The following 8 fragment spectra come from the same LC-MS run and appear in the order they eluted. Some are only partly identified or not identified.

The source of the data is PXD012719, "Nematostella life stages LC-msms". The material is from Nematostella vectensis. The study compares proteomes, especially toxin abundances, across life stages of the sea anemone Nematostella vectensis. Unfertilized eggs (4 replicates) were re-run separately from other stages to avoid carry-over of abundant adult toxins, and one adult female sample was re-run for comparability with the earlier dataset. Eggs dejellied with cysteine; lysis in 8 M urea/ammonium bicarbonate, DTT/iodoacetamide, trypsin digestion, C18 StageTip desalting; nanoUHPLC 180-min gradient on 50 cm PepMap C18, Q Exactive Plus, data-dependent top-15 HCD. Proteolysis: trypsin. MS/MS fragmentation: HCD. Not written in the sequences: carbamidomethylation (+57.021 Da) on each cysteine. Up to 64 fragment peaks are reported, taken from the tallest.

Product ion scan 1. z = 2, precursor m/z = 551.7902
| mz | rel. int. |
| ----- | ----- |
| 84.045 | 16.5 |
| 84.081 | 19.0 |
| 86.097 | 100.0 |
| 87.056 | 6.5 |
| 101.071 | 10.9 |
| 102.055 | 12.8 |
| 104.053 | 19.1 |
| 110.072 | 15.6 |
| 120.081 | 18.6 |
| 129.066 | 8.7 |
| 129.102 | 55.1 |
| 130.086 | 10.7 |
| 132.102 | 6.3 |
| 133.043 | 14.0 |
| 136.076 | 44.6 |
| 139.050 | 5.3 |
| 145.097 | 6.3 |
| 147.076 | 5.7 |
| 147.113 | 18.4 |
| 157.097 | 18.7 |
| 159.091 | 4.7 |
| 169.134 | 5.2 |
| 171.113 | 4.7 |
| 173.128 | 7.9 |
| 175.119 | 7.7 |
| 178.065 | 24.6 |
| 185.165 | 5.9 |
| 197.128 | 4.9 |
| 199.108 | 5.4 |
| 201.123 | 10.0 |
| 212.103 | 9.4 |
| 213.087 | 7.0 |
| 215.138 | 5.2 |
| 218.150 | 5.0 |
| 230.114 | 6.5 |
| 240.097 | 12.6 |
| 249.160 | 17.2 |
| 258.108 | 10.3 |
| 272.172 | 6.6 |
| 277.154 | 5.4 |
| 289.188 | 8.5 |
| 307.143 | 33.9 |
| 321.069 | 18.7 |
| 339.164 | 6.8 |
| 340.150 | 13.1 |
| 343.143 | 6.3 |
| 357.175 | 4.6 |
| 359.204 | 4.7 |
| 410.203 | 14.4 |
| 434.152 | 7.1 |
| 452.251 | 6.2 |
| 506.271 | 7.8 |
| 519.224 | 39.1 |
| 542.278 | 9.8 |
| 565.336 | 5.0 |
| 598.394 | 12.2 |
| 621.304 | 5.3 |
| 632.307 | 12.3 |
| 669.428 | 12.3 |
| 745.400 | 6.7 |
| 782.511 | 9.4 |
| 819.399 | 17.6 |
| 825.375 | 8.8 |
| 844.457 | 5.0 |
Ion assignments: y1 at 147.113 | y2 at 218.150 | y3 at 289.188 | y6 at 598.394 | y7 at 669.428 | y8 at 782.511 | b2 at 321.069 | b3 at 434.152 | y1-H2O at 129.102 | y1-NH3 at 130.086 | y2-NH3 at 201.123 | a1 at 133.043 | Imm-K-NH3 at 84.081 | Imm-L/I at 86.097
Sequences that fit: {"CCIAPVIAAK": "firm, 99%"}
Modifications: only the fixed ones
Precursor error: -1.5 ppm
Bond coverage: 6 of 9
Cleavage: one end was not made by the enzyme

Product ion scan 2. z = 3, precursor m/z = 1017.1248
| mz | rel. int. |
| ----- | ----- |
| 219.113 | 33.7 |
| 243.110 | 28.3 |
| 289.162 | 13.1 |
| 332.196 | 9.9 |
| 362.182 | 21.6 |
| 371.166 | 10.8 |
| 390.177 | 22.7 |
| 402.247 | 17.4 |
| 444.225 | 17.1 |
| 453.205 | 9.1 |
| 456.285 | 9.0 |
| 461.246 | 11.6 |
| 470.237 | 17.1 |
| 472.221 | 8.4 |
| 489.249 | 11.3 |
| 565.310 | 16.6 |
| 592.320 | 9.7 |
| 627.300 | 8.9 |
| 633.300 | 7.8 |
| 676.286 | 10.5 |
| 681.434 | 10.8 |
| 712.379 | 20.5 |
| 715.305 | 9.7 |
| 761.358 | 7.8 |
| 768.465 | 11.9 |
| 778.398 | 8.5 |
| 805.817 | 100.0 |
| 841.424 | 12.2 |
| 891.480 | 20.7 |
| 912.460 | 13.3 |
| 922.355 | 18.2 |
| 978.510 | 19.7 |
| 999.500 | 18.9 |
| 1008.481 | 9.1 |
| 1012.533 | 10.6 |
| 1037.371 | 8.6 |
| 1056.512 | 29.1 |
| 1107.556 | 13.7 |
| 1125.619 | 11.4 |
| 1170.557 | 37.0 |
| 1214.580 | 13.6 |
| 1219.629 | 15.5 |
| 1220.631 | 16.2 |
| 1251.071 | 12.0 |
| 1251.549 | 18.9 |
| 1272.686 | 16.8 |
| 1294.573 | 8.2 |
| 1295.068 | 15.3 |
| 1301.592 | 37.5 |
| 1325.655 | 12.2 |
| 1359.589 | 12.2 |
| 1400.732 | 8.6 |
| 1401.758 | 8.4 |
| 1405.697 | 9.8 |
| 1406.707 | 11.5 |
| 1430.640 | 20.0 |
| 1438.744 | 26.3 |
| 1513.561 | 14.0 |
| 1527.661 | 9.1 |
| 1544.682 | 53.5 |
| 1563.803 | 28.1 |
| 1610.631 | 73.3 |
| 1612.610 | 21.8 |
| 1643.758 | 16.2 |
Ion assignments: y5 at 676.286 | y7 at 922.355 | y8 at 1037.371 | y12 at 1513.561 | y13 at 1610.631 | y13++ at 805.817 | y21++ at 1251.071 | y22++ at 1294.573 | b2 at 219.113 | b3 at 332.196 | b4 at 461.246 | b12 at 1325.655 | b13 at 1438.744 | b22++ at 1251.549 | y22++ 13C at 1295.068
Sequences that fit: {"FAIESPTTPIHMIPPDTYDMDENEER with an M+1 precursor": "good, 90%"}
Modifications: none
Bond coverage: 11 of 25
Protein: Calponin-homology (CH) domain-containing protein (NEMVEDRAFT_v1g207272, A7S5V6)
Species: Nematostella vectensis

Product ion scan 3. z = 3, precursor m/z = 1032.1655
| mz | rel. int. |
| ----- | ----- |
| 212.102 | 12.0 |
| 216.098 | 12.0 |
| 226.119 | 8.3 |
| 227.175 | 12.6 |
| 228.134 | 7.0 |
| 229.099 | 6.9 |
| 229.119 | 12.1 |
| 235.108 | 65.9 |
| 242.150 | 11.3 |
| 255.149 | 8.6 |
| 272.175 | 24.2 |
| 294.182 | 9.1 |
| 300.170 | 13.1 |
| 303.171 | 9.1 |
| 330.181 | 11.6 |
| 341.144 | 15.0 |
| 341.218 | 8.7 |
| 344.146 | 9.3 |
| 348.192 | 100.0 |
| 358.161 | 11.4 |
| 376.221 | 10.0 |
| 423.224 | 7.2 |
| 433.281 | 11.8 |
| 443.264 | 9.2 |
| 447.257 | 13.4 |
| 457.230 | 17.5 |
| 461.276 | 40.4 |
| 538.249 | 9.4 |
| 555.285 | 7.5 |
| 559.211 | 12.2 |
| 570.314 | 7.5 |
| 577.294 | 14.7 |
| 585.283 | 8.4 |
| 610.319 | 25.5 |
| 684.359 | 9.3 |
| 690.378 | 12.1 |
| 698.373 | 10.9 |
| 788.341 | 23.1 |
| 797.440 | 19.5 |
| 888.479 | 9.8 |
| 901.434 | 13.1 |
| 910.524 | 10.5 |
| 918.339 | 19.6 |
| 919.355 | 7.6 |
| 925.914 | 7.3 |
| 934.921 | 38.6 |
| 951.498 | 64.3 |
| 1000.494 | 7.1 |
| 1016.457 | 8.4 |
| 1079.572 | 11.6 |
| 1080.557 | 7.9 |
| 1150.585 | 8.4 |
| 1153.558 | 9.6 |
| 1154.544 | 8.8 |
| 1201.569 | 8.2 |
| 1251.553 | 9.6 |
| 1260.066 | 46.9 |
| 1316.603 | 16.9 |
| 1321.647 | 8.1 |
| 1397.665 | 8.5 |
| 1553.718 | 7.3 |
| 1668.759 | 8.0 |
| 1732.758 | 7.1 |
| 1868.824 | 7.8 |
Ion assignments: y3 at 376.221 | y4 at 447.257 | y5 at 610.319 | y8 at 951.498 | y10 at 1150.585 | y17 at 1868.824 | y17++ at 934.921 | b2 at 229.119 | b3 at 358.161 | b4 at 457.230 | b5 at 570.314 | b6 at 698.373 | b7 at 797.440 | b8 at 910.524 | y17-H2O++ at 925.914 | internal-GGT at 216.098 | internal-VIQ at 341.218 | internal-DEV at 344.146 | internal-IYA at 348.192
Sequences that fit: {"LDEVIQVIQ[+0.9840]SVPMGGTDCAQPMIYATQK with an M+1 precursor": "tentative, 60%", "LDEVIQVIQSVPMGGTDCAQPMIYATQK with an M+2 precursor": "speculative, 30%"}
Either deamidation, or the instrument picked a heavier isotope.
Protein: RNA-binding protein RO60 (NEMVEDRAFT_v1g199545, A7RN19)
Species: Nematostella vectensis

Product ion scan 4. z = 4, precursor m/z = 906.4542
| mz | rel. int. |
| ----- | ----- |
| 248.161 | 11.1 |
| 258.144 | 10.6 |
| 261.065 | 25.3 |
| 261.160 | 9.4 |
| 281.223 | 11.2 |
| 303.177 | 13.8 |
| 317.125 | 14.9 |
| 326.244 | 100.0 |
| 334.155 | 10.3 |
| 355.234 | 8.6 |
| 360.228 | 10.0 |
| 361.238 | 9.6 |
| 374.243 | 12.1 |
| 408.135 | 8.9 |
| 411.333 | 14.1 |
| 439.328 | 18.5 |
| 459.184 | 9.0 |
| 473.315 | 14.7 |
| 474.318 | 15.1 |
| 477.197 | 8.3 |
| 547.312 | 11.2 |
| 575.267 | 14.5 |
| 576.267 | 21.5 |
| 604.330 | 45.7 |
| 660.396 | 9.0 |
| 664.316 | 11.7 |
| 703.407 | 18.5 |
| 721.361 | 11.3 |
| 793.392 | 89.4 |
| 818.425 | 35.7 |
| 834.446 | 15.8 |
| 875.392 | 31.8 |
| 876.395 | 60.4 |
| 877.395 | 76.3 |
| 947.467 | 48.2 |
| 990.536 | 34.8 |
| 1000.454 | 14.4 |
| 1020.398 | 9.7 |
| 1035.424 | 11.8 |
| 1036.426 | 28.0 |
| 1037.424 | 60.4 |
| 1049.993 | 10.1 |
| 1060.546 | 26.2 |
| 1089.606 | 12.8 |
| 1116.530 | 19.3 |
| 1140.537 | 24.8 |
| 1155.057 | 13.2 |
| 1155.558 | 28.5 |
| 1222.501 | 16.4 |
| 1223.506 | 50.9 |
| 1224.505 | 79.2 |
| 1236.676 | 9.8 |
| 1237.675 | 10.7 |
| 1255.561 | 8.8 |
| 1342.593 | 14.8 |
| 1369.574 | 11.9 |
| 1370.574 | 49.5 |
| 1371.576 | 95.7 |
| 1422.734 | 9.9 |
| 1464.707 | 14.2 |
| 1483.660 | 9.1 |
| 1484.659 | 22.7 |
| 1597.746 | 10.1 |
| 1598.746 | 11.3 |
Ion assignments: y2 at 248.161 | y5 at 547.312 | y6 at 604.330 | y7 at 703.407 | y8 at 818.425 | y9 at 947.467 | y10 at 1060.546 | b19++ at 1116.530
Sequences that fit: {"GMSIEEMKELQEEVNKQIDLSQLEDVGGEITK with an M+3 precursor": "good, 90%"}
Modifications: none
Bond coverage: 8 of 31
Protein: HP domain-containing protein (NEMVEDRAFT_v1g203827, A7RY13)
Species: Nematostella vectensis

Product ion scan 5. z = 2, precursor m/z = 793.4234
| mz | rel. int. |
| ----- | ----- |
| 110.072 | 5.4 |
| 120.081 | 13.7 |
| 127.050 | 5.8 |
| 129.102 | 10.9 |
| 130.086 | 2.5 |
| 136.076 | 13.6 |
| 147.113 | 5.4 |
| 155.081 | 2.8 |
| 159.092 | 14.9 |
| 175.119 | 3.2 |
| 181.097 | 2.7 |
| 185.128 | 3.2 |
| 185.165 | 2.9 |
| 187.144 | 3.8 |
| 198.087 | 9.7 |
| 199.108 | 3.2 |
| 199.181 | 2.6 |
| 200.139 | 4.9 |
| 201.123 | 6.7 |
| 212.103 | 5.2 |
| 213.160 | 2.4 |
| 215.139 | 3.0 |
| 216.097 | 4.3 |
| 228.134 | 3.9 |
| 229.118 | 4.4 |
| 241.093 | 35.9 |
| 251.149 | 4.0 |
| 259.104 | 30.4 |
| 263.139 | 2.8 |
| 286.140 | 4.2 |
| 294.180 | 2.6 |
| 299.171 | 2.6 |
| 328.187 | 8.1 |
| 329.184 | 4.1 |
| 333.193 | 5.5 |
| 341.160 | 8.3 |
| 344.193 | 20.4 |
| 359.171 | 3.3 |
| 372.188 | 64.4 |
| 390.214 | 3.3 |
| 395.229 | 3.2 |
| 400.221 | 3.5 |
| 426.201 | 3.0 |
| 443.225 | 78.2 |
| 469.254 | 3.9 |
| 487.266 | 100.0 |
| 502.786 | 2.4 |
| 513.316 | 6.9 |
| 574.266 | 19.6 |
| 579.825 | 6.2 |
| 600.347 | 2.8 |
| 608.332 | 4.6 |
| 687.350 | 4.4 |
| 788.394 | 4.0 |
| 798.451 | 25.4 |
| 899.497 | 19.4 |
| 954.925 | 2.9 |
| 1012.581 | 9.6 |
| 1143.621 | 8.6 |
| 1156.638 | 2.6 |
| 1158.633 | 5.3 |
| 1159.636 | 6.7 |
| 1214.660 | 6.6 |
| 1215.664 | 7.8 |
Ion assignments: y1 at 147.113 | y2 at 333.193 | y3 at 390.214 | y4 at 487.266 | y5 at 600.347 | y7 at 798.451 | y8 at 899.497 | y9 at 1012.581 | y10 at 1143.621 | y11 at 1214.660 | b2 at 259.104 | b3 at 372.188 | b4 at 443.225 | b5 at 574.266 | b6 at 687.350 | b7 at 788.394 | y1-H2O at 129.102 | y1-NH3 at 130.086 | y4-H2O at 469.254 | b2-H2O at 241.093 | b4-NH3 at 426.201 | a3 at 344.193 | internal-PG at 155.081 | internal-TP-H2O at 181.097 | internal-LA at 185.128 | internal-LT-CO at 187.144 | internal-TP at 199.108 | internal-NL-CO at 200.139 | internal-LT at 215.139 | internal-NL at 228.134 | internal-NLA at 299.171 | internal-PGW at 341.160 | Imm-W at 159.092 | y11 13C at 1215.664
Sequences that fit: {"[+43.0058]-TNLAMLTPTIPGWK": "good, 90%"}
Modifications: carbamylation on the N-terminus
Precursor error: -0.7 ppm
Bond coverage: 11 of 13

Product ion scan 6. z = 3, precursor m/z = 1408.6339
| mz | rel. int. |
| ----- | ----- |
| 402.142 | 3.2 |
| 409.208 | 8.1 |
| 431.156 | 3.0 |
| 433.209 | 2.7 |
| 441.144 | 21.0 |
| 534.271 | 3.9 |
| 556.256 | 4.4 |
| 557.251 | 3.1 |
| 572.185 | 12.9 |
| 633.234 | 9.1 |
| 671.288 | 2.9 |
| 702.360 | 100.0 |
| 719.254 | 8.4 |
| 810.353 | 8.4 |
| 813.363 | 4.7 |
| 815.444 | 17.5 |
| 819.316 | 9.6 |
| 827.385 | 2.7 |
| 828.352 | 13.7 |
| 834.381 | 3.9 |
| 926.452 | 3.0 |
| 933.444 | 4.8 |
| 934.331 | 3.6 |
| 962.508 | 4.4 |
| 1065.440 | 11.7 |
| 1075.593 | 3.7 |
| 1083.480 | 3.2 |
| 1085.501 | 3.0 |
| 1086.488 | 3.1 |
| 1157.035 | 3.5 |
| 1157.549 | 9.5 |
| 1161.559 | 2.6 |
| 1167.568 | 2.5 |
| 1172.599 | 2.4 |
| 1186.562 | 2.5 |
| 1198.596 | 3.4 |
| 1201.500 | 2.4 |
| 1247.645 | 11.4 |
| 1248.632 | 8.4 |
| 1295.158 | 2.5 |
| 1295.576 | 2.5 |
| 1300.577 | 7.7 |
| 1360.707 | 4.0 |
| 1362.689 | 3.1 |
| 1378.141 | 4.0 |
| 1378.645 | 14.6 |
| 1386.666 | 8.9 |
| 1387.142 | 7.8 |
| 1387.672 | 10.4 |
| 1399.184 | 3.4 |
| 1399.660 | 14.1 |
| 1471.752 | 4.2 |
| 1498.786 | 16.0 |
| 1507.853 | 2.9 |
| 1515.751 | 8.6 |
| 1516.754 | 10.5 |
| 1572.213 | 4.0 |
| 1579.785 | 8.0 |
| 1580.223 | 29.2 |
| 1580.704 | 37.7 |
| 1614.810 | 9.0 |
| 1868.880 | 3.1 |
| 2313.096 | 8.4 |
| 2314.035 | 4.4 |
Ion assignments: y5 at 534.271 | y7 at 702.360 | y8 at 815.444 | y9 at 962.508 | y10 at 1075.593 | y12 at 1247.645 | y13 at 1360.707 | b8 at 828.352 | b11 at 1083.480 | y11-H2O at 1172.599 | b4-H2O at 402.142 | b8-H2O at 810.353 | internal-PDPV at 409.208 | internal-GDLF at 433.209 | internal-PAGAMQ at 556.256
Sequences that fit: {"SATCPDPVGPTPSNSIFSVDN[+0.9840]QDDDEDIGDLFIPAGAMQK with an M+2 precursor": "speculative, 20%", "SATCPDPVGPTPSN[+0.9840]SIFSVDNQDDDEDIGDLFIPAGAMQK with an M+2 precursor": "speculative, 20%", "SATCPDPVGPTPSNSIFSVDNQDDDEDIGDLFIPAGAMQK with an M+3 precursor": "speculative, 15%", "SATCPDPVGPTPSNSIFSVDNQ[+0.9840]DDDEDIGDLFIPAGAMQK with an M+2 precursor": "speculative, 5%"}
Either deamidation, or the instrument picked a heavier isotope.

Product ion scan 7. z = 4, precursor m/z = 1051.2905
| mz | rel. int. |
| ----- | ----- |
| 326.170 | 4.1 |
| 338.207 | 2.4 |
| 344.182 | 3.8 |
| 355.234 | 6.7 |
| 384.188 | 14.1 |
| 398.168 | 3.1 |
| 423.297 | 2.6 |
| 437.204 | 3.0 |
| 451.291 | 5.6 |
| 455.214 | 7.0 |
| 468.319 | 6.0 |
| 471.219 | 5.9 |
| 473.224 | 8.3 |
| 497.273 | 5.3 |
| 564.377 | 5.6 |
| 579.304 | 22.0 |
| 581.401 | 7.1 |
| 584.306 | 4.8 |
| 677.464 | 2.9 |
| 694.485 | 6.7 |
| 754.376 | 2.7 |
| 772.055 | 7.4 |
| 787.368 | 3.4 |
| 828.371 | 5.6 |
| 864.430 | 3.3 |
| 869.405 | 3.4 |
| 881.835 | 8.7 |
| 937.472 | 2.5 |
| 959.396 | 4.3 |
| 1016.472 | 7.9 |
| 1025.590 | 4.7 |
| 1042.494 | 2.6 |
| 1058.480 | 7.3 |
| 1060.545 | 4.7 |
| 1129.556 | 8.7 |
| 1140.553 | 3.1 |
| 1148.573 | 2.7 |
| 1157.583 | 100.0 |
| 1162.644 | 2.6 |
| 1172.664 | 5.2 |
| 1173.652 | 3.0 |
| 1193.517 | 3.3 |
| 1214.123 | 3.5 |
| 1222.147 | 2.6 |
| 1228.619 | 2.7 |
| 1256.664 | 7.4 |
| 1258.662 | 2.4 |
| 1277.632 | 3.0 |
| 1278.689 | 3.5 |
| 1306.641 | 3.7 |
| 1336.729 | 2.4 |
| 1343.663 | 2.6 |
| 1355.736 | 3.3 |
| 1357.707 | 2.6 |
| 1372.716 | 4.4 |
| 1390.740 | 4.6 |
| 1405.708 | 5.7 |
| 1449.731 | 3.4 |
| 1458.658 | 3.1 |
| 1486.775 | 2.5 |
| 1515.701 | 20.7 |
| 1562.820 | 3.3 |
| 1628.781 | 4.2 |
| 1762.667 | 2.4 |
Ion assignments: y7 at 864.430 | y9 at 1060.545 | y10 at 1157.583 | y10++ at 579.304 | y11 at 1256.664 | y12 at 1355.736 | y13 at 1486.775 | y21+++ at 772.055 | y22++ at 1214.123 | y24++ at 1306.641 | y26++ at 1405.708 | y26+++ at 937.472 | y31+++ at 1140.553 | b3 at 355.234 | b4 at 468.319 | b5 at 581.401 | b6 at 694.485 | b9 at 1025.590 | b10 at 1172.664 | b12 at 1390.740 | y21-H2O++ at 1148.573 | b3-NH3 at 338.207 | b4-NH3 at 451.291 | b5-NH3 at 564.377 | b6-NH3 at 677.464 | b12-H2O at 1372.716 | internal-PTGQ at 384.188 | internal-PGNE at 398.168 | internal-PTGQI at 497.273
Sequences that fit: {"QLLLLLSEDFMSPTGQIPGNETSLEMVVPPVHALACHR with an M+2 precursor": "good, 90%"}
Modifications: only the fixed ones
Bond coverage: 17 of 37
Protein: Mannosylglycerate hydrolase MGH1-like glycoside hydrolase domain-containing protein (NEMVEDRAFT_v1g208515, A7S8Q7)
Species: Nematostella vectensis

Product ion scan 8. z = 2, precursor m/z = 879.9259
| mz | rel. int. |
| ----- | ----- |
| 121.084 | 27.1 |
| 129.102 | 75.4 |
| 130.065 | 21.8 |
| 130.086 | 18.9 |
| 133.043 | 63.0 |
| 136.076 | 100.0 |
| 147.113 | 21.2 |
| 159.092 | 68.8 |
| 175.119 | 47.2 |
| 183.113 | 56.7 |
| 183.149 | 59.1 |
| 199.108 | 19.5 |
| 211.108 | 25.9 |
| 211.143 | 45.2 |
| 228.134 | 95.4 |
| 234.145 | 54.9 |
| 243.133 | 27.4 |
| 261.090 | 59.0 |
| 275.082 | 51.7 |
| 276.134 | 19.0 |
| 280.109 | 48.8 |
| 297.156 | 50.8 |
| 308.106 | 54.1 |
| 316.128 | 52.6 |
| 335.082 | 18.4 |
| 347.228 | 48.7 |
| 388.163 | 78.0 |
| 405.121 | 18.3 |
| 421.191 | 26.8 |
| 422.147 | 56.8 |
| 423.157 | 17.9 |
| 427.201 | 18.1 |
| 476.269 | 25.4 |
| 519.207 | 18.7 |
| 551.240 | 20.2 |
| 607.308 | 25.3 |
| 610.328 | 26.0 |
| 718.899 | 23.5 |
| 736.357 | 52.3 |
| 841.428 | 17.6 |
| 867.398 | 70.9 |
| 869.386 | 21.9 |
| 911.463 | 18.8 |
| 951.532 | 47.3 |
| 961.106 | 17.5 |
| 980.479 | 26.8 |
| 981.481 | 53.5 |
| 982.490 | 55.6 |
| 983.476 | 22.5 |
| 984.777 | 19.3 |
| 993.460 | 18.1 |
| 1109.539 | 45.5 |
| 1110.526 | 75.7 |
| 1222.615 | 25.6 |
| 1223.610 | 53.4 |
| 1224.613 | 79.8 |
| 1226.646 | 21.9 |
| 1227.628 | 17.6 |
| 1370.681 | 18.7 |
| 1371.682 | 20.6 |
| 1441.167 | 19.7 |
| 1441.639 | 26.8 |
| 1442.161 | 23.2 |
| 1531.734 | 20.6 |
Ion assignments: y1 at 147.113 | y2 at 234.145 | y3 at 347.228 | y4 at 476.269 | y5 at 607.308 | y6 at 736.357 | y7 at 867.398 | y8 at 980.479 | y9 at 1109.539 | y10 at 1222.615 | b2 at 228.134 | b3 at 388.163 | y1-H2O at 129.102 | y1-NH3 at 130.086 | b2-NH3 at 211.108 | internal-CFL at 421.191 | internal-NCF at 422.147 | Imm-C(cam) at 133.043 | y8 13C at 981.481 | y8 13C2 at 982.490 | y10 13C at 1223.610 | y10 13C2 at 1224.613
Sequences that fit: {"LNCFLELMEMELSK with an M+2 precursor": "firm, 99%"}
Modifications: only the fixed ones
Bond coverage: 12 of 13
Protein: Ars2/serrate-like protein (NEMVEDRAFT_v1g239938, A7RQB5)
Species: Nematostella vectensis